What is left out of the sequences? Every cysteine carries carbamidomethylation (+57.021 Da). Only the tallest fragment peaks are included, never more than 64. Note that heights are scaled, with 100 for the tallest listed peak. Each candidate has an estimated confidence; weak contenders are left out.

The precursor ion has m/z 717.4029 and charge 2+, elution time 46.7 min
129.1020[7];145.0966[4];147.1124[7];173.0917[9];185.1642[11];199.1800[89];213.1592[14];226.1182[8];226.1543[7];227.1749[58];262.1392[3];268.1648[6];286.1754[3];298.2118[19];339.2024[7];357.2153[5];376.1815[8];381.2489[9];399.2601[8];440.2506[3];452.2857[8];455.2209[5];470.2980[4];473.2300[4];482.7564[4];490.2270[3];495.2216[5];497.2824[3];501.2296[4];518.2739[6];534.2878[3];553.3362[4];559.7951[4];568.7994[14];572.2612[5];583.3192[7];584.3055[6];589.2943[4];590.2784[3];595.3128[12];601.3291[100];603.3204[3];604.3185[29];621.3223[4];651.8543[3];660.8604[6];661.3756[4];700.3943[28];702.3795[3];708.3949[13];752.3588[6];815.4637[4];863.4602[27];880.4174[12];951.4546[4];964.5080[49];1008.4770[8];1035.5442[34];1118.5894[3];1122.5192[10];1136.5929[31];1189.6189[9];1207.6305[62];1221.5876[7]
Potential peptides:
1) LIATATYVPKNDK (99%)
Precursor error: -0.9 ppm
Precursor neutral mass: 1432.791 Da
Residues the ladder does not order: P9-K10
Peak annotations:
129.1020 → y1-H2O
145.0966 → internal AT-CO
147.1124 → y1
173.0917 → internal AT
199.1800 → a2
226.1543 → internal PK
227.1749 → b2
262.1392 → y2
268.1648 → internal IAT-H2O
286.1754 → internal IAT
298.2118 → b3
357.2153 → internal IATA
376.1815 → y3
381.2489 → b4-H2O
399.2601 → b4
452.2857 → b5-H2O
455.2209 → internal PKND
470.2980 → b5
482.7564 → y8^2+
518.2739 → y9^2+
553.3362 → b6-H2O
559.7951 → y10-H2O^2+
568.7994 → y10^2+
583.3192 → y5-H2O
584.3055 → y5-NH3
595.3128 → y11-H2O^2+
601.3291 → y5
604.3185 → y11^2+
651.8543 → y12-H2O^2+
660.8604 → y12^2+
700.3943 → y6
708.3949 → precursor-H2O^2+
815.4637 → b8-H2O
863.4602 → y7
964.5080 → y8
1035.5442 → y9
1118.5894 → y10-H2O
1136.5929 → y10
1189.6189 → y11-H2O
1207.6305 → y11
Likely co-fragmented peptide: IVVNGAGASAVSCTK, 2+, precursor 717.37. Ions: b2 213.1592, y4 495.2216, y7 752.3588, y9 880.4174, y10 951.4546, y11 1008.4770, y12 1122.5192, y13 1221.5876

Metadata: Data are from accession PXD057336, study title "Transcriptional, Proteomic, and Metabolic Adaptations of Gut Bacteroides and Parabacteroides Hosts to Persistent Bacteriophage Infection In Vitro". Enzyme used for proteolysis: trypsin. Mass spectrometer Orbitrap Exploris 480, fragmentation HCD.